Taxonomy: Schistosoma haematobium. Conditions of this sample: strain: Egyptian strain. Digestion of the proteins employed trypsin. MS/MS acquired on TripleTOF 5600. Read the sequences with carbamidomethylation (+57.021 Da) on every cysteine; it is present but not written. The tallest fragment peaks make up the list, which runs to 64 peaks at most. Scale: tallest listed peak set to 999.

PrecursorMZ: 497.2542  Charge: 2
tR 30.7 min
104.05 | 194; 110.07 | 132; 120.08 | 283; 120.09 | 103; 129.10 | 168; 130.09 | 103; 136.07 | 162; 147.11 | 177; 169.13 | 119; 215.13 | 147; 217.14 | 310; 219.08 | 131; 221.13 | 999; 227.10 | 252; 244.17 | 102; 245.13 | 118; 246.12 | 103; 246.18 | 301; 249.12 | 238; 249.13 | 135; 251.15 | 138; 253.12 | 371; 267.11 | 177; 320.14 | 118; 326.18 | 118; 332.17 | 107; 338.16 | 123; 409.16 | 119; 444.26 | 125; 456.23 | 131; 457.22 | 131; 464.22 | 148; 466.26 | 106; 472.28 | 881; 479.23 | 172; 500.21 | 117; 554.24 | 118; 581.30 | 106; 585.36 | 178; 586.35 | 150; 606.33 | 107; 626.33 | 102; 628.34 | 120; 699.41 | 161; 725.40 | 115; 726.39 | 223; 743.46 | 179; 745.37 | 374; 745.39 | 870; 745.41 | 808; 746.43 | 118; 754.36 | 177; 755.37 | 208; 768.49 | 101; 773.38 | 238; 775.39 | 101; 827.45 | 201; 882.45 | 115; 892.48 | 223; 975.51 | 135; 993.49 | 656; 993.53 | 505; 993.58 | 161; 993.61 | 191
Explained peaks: 147.11 [y1]; 246.18 [y2]; 472.28 [y4]; 585.36 [y5]; 745.39 [y6]; 892.48 [y7]; 409.16 [b3]; 129.10 [y1-H2O]; 130.09 [y1-NH3]; 221.13 [a2]; 120.08 [immonium F]
Match: TFCLPEVK, 99%
Mods: only the fixed ones; Formula: C45H72N10O13S; Matched intensity: 31%; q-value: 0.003; Organism: Schistosoma haematobium; Neutral mass: 992.494 Da